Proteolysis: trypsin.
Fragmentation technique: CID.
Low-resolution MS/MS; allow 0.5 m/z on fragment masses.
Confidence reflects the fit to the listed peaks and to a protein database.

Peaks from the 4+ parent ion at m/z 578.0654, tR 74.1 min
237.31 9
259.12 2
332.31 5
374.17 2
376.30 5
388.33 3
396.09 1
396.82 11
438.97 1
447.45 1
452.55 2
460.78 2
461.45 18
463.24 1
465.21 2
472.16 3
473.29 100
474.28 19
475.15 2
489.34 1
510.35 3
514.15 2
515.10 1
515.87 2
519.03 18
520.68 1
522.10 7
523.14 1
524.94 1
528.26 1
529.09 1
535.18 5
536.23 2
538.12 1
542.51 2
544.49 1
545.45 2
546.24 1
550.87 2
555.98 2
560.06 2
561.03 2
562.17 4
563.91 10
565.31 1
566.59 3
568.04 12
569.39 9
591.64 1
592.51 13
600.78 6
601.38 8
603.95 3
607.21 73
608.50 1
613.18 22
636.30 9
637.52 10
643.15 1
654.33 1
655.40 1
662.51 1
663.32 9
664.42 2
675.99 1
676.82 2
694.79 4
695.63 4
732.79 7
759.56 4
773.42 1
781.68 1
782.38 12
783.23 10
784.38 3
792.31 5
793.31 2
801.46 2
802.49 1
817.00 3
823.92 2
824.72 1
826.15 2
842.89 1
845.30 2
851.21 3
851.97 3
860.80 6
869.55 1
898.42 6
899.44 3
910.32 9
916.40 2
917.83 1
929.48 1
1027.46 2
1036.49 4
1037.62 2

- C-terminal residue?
  K (lysine).

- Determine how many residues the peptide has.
  Peptide length = 17 residues.

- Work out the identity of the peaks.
  376.30 [y1 +K[TMT6plex]], 473.29 [y2 +P], 237.31 [y2 2+], 563.91 [y9 2+], 637.52 [y10 2+ +F], 694.79 [y11 2+ +D], 759.56 [y12 2+ +E], 388.33 [b2 +[TMT6plex]-SA], 535.18 [b3 +F], 663.32 [b4 +Q], 792.31 [b5 +E], 396.82 [b5 2+], 461.45 [b6 2+ +E], 1036.49 [b7 +D], 592.51 [b8 2+ +F], 732.79 [b11 2+ +PAL], 782.38 [b12 2+ +V], 474.28 [y2 13C], 536.23 [b3 13C], 664.42 [b4 13C], 793.31 [b5 13C], 1037.62 [b7 13C]

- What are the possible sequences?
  {"[TMT6plex]-SAFQEEDFPALVSSVPK[TMT6plex]": "99%"}

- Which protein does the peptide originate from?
  E3 ubiquitin-protein ligase ZNF598 (ZNF598, Q86UK7), residues 479 to 495.

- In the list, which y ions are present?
  y1, y2, y9, y10, y11 and y12.

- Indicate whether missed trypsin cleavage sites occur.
  Zero missed sites.

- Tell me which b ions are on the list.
  b2, b3, b4, b5, b6, b7, b8, b11 and b12.